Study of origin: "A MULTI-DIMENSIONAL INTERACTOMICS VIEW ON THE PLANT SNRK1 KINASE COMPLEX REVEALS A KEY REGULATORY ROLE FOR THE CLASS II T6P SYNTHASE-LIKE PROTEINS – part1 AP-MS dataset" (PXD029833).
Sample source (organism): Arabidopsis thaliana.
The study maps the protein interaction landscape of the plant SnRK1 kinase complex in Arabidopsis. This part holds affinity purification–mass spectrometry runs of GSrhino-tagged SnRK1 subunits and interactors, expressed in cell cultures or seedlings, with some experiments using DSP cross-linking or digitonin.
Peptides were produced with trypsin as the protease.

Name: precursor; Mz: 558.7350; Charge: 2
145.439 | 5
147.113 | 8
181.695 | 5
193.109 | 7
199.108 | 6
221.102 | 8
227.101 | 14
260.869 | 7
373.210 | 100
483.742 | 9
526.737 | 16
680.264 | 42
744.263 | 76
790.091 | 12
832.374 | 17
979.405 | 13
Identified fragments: 373.210 [y3+] | 744.263 [b6+] | 680.264 [b6-CH4SO+] | 832.374 [y7+] | 526.737 [p-CH4SO++] | 227.101 [internal-PE] | 979.405 [y8+] | 221.102 [b2-CH4SO+] | 147.113 [y1+] | 199.108 [internal-PE-CO]
Proposed sequence: HM[Oxidation]NETDPEK
Reliability: 99%
PTMs: oxidation on M2; Theoretical neutral mass: 1115.4553 Da; Share of listed intensity explained: 87%; Observed mass: 1115.455 Da; Order not shown by the fragments: N3-D6, P7-E8